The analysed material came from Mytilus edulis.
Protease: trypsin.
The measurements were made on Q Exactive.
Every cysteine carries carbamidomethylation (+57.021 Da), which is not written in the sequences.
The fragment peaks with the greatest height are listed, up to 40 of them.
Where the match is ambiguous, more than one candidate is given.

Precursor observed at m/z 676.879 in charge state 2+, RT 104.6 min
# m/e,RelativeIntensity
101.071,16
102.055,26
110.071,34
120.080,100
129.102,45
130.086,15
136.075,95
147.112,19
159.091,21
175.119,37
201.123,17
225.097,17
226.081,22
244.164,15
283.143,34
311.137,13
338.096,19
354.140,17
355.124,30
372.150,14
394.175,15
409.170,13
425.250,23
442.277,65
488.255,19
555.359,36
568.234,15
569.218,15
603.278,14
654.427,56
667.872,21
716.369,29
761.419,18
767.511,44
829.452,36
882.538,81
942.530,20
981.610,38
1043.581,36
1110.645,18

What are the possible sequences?
QNEVDIVLPGLR
Match confidence: 99%

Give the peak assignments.
| m/z | ion |
|---|---|
| 101.071 | a1 |
| 102.055 | E immonium |
| 175.119 | y1 |
| 225.097 | b2-H2O |
| 226.081 | b2-NH3 |
| 354.140 | b3-H2O |
| 355.124 | b3-NH3 |
| 372.150 | b3 |
| 425.250 | y4-NH3 |
| 442.277 | y4 |
| 555.359 | y5 |
| 568.234 | b5-H2O |
| 569.218 | b5-NH3 |
| 654.427 | y6 |
| 667.872 | parent-H2O(2+) |
| 767.511 | y7 |
| 882.538 | y8 |
| 981.610 | y9 |
| 1110.645 | y10 |

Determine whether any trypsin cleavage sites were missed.
No missed sites.

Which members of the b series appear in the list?
b3.

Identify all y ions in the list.
y1, y4, y5, y6, y7, y8, y9 and y10.

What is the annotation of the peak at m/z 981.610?
The peak at m/z 981.610 is the ion y9, which here means the last 9 residues (VDIVLPGLR), charge 1+.